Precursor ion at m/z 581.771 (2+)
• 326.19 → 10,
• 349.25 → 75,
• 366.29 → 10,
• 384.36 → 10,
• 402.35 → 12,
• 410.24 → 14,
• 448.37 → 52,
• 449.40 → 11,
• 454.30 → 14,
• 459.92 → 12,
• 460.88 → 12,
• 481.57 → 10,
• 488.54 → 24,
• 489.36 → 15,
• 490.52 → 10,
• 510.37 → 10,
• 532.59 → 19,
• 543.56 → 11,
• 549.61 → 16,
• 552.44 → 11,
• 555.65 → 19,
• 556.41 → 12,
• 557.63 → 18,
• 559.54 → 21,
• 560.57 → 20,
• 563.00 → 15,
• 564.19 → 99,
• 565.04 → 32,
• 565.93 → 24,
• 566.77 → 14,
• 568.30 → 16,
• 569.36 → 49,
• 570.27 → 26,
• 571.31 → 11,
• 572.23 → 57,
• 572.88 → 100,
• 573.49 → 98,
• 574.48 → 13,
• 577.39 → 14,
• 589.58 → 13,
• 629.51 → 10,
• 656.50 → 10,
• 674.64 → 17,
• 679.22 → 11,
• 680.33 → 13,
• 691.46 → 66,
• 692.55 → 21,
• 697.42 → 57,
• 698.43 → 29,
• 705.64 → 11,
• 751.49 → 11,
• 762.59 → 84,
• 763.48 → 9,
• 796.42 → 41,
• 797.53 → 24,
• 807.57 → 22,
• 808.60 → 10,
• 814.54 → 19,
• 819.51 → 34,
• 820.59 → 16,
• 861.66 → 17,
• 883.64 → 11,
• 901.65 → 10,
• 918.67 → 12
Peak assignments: 349.25 [y3] | 448.37 [y4] | 577.39 [y5] | 691.46 [y6] | 819.51 [y7] | 918.67 [y8] | 814.54 [b7] | 326.19 [b3-H2O] | 454.30 [b4-H2O] | 568.30 [b5-H2O] | 569.36 [b5-NH3] | 697.42 [b6-H2O] | 796.42 [b7-H2O] | 572.88 [prec-H2O^2] | 449.40 [y4 iso1] | 692.55 [y6 iso1] | 698.43 [b6-H2O iso1] | 797.53 [b7-H2O iso1] | 820.59 [y7 iso1]
Candidates: {"EDVQNEVSSR": "almost certain, 99%"}
Share of listed intensity explained: 41% | Bond coverage: 6 of 9 | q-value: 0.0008 | Order not fixed by the main ion series: E1-D2, S8-R10

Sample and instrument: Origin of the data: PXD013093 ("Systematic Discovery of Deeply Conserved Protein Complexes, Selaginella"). Sampled organism(s): Selaginella moellendorffii. Recorded for this sample: run type: fraction series; material: green tissue; extract: native protein extract, size exclusion chromatography; fraction: SEC fraction 04. The peptides come from proteins digested with trypsin. Acquired on Orbitrap Fusion Lumos. Expect fragment mass errors of up to 0.5 m/z.